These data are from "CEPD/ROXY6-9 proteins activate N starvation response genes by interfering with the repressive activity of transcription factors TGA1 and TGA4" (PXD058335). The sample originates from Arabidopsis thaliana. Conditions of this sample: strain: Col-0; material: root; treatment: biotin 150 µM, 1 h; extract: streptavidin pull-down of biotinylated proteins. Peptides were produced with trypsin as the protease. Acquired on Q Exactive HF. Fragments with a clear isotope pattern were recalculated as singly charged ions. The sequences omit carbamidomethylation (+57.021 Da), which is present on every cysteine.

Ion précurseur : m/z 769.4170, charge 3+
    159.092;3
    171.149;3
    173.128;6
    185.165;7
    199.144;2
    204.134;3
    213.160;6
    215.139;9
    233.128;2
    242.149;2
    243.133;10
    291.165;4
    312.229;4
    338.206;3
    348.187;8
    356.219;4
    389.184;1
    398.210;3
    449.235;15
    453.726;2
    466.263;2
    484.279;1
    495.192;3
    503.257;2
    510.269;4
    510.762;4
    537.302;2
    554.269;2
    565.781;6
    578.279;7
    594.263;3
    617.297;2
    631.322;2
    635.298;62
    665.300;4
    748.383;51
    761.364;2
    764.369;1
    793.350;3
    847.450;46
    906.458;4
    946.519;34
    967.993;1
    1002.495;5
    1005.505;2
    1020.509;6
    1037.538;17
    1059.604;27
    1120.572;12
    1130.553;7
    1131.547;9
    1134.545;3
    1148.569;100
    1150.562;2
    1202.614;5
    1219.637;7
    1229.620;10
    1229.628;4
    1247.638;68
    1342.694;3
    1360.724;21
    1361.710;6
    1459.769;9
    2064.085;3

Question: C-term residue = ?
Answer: Lysine (K)

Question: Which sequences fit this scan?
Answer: ELIQAVHDNQVLVVIGETGSGK (99%)

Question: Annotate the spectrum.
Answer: 1148.569 [b10], 1247.638 [b11], 635.298 [y7], 748.383 [y8], 847.450 [y9], 946.519 [y10], 1059.604 [y11], 1360.724 [b12], 449.235 [y5], 1120.572 [a10], 243.133 [b2], 215.139 [a2], 1131.547 [b10-17], 348.187 [y4], 1130.553 [b10-18], 185.165 [VL-28 internal], 1219.637 [a11], 578.279 [y6], 213.160 [VL internal], 1020.509 [b9], 565.781 [b10-18^2], 1002.495 [b9-18], 510.762 [b9^2], 291.165 [y3], 1229.628 [b11-18], 906.458 [b8], 356.219 [b3], 312.229 [VLV internal], 204.134 [y2], 338.206 [b3-18], 171.149 [VV-28 internal], 495.192 [HDNQ internal], 199.144 [VV internal], 537.302 [b5-18], 242.149 [IQ internal], 466.263 [b4-18], 484.279 [b4]

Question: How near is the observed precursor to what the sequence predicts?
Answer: That is an error of +0.6 ppm, since the calculated m/z is 769.4165.

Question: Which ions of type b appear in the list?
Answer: b2, b3, b4, b8, b9, b10, b11 and b12.